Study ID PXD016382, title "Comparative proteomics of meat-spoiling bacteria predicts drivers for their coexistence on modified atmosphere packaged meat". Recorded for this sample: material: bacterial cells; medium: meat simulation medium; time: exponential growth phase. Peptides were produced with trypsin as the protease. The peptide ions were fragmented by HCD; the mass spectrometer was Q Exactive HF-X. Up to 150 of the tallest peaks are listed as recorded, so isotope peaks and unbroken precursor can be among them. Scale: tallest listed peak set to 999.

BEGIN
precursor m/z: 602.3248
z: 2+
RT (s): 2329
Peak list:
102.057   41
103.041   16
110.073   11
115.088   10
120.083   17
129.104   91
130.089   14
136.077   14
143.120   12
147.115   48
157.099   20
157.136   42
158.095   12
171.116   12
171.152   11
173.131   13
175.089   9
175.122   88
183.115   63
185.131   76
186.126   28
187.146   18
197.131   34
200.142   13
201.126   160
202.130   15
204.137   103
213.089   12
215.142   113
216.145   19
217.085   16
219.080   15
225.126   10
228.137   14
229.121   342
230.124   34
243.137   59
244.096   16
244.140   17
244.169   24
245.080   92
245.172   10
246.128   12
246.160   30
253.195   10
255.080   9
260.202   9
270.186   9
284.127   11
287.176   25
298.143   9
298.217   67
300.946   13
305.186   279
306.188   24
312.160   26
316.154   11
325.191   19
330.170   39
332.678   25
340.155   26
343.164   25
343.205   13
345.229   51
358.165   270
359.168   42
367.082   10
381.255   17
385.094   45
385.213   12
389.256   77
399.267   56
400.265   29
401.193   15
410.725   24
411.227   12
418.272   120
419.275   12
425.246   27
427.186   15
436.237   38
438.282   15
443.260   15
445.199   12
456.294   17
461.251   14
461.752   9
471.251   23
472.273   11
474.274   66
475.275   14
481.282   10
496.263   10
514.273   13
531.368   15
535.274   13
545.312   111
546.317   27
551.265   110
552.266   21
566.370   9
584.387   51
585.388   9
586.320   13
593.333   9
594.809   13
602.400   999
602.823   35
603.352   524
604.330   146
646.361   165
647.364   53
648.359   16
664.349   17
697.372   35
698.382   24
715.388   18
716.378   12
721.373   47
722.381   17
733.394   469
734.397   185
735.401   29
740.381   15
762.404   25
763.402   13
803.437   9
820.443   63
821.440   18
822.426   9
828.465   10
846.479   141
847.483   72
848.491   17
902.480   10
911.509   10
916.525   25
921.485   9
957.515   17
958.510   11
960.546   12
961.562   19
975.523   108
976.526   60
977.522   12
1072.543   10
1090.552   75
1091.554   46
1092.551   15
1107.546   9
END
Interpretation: LDELSTAEVAR [high]
Modifications: none
Calculated monoisotopic mass: 1202.6143 Da
Mass error: +17.2 ppm
Explained intensity: 43%
Protein match: N-acetylmuramic acid 6-phosphate etherase (murQ, A0AAW8RF47)
Residues: 18-28
Organism: Carnobacterium divergens
Order not fixed by the main ion series: none
Ion assignments: Imm-E (102.057); int VA-CO (143.120); y(1)-NH3 (158.095); int VA (171.116); y(1) (175.122); a(2) (201.126); a(2) isotope (202.130); int EL-CO (215.142); int EL-CO isotope (216.145); int DE-CO (217.085); int EL-H2O (225.126); b(2) (229.121); b(2) isotope (230.124); int EL (243.137); int EL isotope (244.140); int DE (245.080); y(2) (246.160); a(3) (330.170); b(3)-H2O (340.155); y(3) (345.229); b(3) (358.165); b(3) isotope (359.168); int DELS (445.199); b(4) (471.251); y(4) (474.274); y(4) isotope (475.275); y(5) (545.312); y(5) isotope (546.317); y(6) (646.361); y(6) isotope (647.364); y(7)-H2O (715.388); y(7) (733.394); y(7) isotope (734.397); y(7) 2nd isotope (735.401); y(8)-H2O (828.465); y(8) (846.479); y(8) isotope (847.483); y(8) 2nd isotope (848.491); y(9)-H2O (957.515); y(9)-H2O isotope (958.510); y(9) (975.523); y(9) isotope (976.526); y(9) 2nd isotope (977.522); y(10)-H2O (1072.543); y(10) (1090.552); y(10) isotope (1091.554); y(10) 2nd isotope (1092.551)